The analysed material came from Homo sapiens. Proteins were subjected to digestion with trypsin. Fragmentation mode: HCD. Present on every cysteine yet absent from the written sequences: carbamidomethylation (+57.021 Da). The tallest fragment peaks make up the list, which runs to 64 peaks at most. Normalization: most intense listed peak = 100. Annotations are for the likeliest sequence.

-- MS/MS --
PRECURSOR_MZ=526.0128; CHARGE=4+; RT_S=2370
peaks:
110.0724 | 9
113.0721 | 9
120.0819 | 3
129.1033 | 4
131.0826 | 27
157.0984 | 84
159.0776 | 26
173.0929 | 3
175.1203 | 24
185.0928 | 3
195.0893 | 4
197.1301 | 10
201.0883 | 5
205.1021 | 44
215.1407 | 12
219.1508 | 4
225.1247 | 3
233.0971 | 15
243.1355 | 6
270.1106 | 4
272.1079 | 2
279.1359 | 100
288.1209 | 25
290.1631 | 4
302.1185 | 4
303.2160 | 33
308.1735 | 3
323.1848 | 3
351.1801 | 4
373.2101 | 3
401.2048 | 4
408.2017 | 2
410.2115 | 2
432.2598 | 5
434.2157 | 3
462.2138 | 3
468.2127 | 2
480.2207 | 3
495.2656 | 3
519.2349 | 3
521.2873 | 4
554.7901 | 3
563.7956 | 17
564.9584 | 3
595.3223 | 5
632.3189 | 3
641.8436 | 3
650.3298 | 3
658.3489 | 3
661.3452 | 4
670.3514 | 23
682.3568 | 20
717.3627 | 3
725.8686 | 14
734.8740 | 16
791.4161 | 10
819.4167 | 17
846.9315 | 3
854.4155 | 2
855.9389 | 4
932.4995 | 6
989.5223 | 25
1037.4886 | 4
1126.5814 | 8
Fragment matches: internal-GV 157.0984, a2 205.1021, y2 303.2160, internal-SA-CO 131.0826, internal-SA 159.0776, y8 989.5223, internal-SAQ(+0.98) 288.1209, y1 175.1203, y12(2+) 670.3514, y5 682.3568, y9(2+) 563.7956, y6 819.4167, y13(2+) 734.8740, b2 233.0971, y13-H2O(2+) 725.8686, internal-Q(+0.98)I-CO 215.1407, y14(2+) 791.4161, imm(H) 110.0724, y9 1126.5814, y7 932.4995, internal-Q(+0.98)I 243.1355, internal-AQ(+0.98) 201.0883, y4 595.3223, y3 432.2598, y15(2+) 855.9389, internal-HG 195.0893, internal-GV-CO 129.1033, internal-GGVH 351.1801, internal-SAQ(+0.98)-H2O 270.1106, y12-H2O(2+) 661.3452, b3-H2O 302.1185, y6-H2O(2+) 401.2048, y11(2+) 641.8436, y8(2+) 495.2656, internal-AQ(+0.98)-CO 173.0929, internal-HGL 308.1735, y9-H2O(2+) 554.7901, y15-H2O(2+) 846.9315, y6(2+) 410.2115
Sequence: TMSAQ(+0.98)IEGGVHGLHSYEKR, probability 0.90; TMSAQIEGGVHGLHSYEKR selected as M+1, probability 0.10
The extra dalton could be deamidation or an isotope peak.
PTMs: deamidation on Q5
Monoisotopic mass: 2100.0058 Da
Backbone bonds with an ion: 15 of 18